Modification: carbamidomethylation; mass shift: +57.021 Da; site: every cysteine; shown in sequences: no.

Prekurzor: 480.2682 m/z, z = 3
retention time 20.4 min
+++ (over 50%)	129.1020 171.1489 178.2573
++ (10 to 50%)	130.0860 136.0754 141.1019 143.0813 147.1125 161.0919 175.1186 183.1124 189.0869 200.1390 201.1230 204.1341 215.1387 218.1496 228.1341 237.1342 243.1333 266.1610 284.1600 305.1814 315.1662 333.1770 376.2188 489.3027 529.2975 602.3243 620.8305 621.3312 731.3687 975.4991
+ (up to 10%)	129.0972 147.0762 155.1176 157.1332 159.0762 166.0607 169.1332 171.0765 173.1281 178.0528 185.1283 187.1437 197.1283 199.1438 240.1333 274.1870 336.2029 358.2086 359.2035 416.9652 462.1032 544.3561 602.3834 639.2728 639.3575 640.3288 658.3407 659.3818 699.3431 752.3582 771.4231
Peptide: VVHKEEDLIASAK (99%)
Monoisotopic mass: 1437.7827 Da; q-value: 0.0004; Residues whose order the peaks leave open: E5-D7
Annotation:
147.1125	y(1)
218.1496	y(2)
305.1814	y(3)
376.2188	y(4)
489.3027	y(5)
602.3834	y(6)
975.4991	y(9)
620.8305	y(11)++
199.1438	b(2)
336.2029	b(3)
129.1020	y(1)-H2O
130.0860	y(1)-NH3
200.1390	y(2)-H2O
201.1230	y(2)-NH3
358.2086	y(4)-H2O
602.3243	b(11)-H2O++
171.1489	a(2)
621.3312	y(11)++ M+1

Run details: Digestion of the proteins employed trypsin. The spectra come from Orbitrap Fusion Lumos, and fragmentation was by HCD.